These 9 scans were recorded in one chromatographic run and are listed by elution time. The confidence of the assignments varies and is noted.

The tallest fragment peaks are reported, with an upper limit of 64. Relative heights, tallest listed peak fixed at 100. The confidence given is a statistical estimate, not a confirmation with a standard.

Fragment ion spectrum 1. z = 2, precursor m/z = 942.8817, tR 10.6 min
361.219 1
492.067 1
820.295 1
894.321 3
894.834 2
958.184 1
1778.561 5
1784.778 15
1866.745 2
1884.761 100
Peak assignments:
b13^2: 820.295
prec: 1884.761
Peptide call: RESRQES[+79.9663]DPEDDDVK
Confidence in the match: long shot
Close rivals: RES[+79.9663]RQESDPEDDDVK, long shot

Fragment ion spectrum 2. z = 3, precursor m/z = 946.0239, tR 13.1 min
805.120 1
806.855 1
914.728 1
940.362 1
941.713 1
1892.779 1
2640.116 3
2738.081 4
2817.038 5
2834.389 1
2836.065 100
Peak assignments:
prec-NH3^3: 940.362
prec: 2836.065
Peptide call: NDRDQHTDSTQSANS[+79.9663]S[+79.9663]PDEDTEVK
Confidence in the match: long shot
Close rivals: NDRDQHTDSTQS[+79.9663]ANSS[+79.9663]PDEDTEVK, long shot; NDRDQHTDS[+79.9663]TQSANSS[+79.9663]PDEDTEVK, long shot; NDRDQHTDSTQSANSS[+79.9663]PDEDT[+79.9663]EVK, long shot

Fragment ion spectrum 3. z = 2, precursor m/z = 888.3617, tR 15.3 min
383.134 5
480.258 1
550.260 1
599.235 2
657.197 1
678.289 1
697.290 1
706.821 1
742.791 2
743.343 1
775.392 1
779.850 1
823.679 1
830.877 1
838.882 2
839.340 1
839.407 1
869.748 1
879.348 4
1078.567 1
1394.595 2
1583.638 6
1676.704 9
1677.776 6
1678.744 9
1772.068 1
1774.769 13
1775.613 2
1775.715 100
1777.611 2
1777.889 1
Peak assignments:
y7: 678.289
y13^2: 697.290
b3: 383.134
b13^2: 742.791
b14: 1583.638
b14-H3PO4^2: 743.343
prec-H2O^2: 879.348
prec: 1775.715
Peptide call: SKS[+79.9663]PPKS[+79.9663]PEEEGAVSS
Confidence in the match: likely
Close rivals: S[+79.9663]KSPPKS[+79.9663]PEEEGAVSS, long shot
From protein: Serine/arginine-rich splicing factor 2 (SRSF2, Q01130)

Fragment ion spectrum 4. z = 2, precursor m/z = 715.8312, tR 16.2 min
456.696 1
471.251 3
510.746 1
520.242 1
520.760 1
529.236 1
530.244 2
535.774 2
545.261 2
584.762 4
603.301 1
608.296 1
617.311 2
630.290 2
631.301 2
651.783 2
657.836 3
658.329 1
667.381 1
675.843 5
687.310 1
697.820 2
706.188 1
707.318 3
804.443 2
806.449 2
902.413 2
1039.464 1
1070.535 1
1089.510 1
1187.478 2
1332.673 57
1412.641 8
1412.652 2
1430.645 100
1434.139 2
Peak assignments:
y7: 902.413
y8: 1039.464
y8^2: 520.242
y9^2: 584.762
b4: 529.236
b5: 630.290
b8^2: 510.746
b9: 1187.478
y7-H3PO4: 804.443
y8-H3PO4^2: 471.251
y9-H3PO4: 1070.535
y9-H3PO4^2: 535.774
y10-H3PO4^2: 617.311
b9-H3PO4: 1089.510
b9-H3PO4^2: 545.261
prec-NH3^2: 707.318
prec: 1430.645
Peptide call: VYEHTSRFS[+79.9663]PK
Confidence in the match: likely
Close rivals: VYEHTS[+79.9663]RFSPK, long shot
From protein: Transcriptional regulator ATRX (ATRX, P46100)

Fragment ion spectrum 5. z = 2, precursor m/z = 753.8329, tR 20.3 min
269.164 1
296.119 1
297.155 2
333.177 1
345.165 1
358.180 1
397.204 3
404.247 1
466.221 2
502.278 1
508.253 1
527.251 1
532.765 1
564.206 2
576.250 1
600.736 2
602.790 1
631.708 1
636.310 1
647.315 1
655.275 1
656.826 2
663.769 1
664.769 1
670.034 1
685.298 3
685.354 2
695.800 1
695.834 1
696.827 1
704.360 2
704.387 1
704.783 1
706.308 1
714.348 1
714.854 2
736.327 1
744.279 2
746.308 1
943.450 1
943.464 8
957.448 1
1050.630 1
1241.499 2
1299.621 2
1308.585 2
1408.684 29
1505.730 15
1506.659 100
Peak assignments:
y4: 508.253
y9: 943.464
y11: 1241.499
y12^2: 685.298
b3: 397.204
b4: 564.206
y12-H3PO4^2: 636.310
b4-H3PO4: 466.221
prec: 1506.659
Peptide call: HKMS[+79.9663]PPPSGFGER
Confidence in the match: very likely
Calculated mass: 1505.6486 Da | Matched intensity: 56% | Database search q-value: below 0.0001 | From protein: Isoform 2 of Ribonucleoprotein PTB-binding 1 (RAVER1, Q8IY67-2)

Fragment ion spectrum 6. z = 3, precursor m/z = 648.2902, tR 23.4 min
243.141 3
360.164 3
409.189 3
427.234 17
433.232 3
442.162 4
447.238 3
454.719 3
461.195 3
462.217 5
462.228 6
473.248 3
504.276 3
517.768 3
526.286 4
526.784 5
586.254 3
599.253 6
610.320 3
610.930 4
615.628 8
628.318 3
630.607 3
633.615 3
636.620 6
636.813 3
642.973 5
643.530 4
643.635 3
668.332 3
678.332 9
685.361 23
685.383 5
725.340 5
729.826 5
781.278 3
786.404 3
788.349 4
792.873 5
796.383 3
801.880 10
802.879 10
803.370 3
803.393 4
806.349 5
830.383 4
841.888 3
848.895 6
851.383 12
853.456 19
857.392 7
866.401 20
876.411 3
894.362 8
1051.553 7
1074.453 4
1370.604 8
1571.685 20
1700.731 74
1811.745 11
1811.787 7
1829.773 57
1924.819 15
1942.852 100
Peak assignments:
y4: 462.217
y11: 1370.604
y13: 1571.685
y14: 1700.731
y15: 1829.773
y11-H3PO4^2: 636.813
y14-H3PO4^2: 801.880
y15-H2O: 1811.745
y15-H3PO4^2: 866.401
b6-H2O: 668.332
prec-H3PO4^3: 615.628
prec: 1942.852
Peptide call: IEENSLKEEES[+79.9663]IEGEK
Confidence in the match: very likely
Calculated mass: 1941.8456 Da | Matched intensity: 52% | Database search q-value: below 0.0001 | From protein: Chromodomain-helicase-DNA-binding protein 4 (CHD4, Q14839)

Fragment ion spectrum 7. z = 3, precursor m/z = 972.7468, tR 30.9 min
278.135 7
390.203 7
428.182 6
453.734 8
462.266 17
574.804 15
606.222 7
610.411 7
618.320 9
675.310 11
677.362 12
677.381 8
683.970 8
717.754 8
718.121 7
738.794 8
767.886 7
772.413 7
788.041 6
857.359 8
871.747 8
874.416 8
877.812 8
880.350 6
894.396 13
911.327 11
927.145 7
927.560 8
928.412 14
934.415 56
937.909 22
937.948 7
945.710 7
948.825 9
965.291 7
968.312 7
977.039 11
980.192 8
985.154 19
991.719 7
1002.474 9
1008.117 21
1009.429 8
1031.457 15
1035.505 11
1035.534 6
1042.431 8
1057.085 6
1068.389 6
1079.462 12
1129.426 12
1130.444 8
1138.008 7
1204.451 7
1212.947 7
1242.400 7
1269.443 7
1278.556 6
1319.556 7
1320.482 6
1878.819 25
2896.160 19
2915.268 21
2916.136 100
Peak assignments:
y4: 462.266
y6: 677.362
y8^2: 453.734
y9: 1035.505
y10^2: 574.804
y11^2: 618.320
y16^2: 894.396
y17^2: 937.909
b11: 1129.426
b9-H2O: 911.327
b11-H3PO4: 1031.457
Peptide call: S[+79.9663]QSSEGVSSLSSS[+79.9663]PSNSLETQSQSLSR
Confidence in the match: long shot
Close rivals: SQSS[+79.9663]EGVSSLSSS[+79.9663]PSNSLETQSQSLSR, long shot; SQS[+79.9663]SEGVSSLSSS[+79.9663]PSNSLETQSQSLSR, long shot; SQSSEGVS[+79.9663]SLSSS[+79.9663]PSNSLETQSQSLSR, long shot

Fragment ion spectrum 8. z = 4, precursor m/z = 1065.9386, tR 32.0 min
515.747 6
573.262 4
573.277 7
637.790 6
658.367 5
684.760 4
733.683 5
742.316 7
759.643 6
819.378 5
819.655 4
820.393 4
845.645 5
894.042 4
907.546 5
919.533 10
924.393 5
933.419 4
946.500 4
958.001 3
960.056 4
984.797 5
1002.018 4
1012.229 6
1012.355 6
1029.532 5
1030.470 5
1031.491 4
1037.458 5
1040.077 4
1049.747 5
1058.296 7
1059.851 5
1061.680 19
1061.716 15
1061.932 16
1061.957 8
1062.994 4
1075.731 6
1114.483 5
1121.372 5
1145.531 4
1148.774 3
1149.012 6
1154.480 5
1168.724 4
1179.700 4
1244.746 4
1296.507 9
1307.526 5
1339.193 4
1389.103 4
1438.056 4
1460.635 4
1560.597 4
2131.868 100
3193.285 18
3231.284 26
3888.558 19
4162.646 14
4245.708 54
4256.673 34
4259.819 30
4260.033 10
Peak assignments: nothing assigned
Peptide call: none found

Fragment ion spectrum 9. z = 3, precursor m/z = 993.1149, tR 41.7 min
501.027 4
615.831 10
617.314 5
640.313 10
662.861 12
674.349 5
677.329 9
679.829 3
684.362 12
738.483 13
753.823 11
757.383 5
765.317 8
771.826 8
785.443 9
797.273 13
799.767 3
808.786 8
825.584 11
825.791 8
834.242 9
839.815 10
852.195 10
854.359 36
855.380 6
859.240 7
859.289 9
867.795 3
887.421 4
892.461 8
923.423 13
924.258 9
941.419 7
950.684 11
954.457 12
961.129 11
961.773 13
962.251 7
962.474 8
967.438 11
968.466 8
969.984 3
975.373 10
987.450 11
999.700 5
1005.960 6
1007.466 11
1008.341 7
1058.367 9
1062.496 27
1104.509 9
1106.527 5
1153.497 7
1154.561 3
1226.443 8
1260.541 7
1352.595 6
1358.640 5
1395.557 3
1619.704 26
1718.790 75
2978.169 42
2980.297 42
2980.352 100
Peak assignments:
y7: 854.359
y8: 967.438
y11: 1358.640
y11^2: 679.829
b6: 765.317
b13^2: 753.823
b14: 1619.704
b15: 1718.790
b16^2: 941.419
b17^2: 1005.960
b18^2: 1062.496
prec-NH3^3: 987.450
Peptide call: KKPEDS[+79.9663]PSDDDVLIVYELT[+79.9663]PTAEQK
Confidence in the match: toss-up
Close rivals: KKPEDS[+79.9663]PSDDDVLIVYELTPT[+79.9663]AEQK, long shot
From protein: E3 SUMO-protein ligase RanBP2 (RANBP2, P49792)

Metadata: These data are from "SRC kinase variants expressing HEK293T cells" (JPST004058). Species sampled: Homo sapiens. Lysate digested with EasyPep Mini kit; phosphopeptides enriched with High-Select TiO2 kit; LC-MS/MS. Sample conditions: strain: HEK293T; material: cell lysate; extract: TiO2 phosphopeptide enrichment; genotype: GFP only (control). The protease here was trypsin.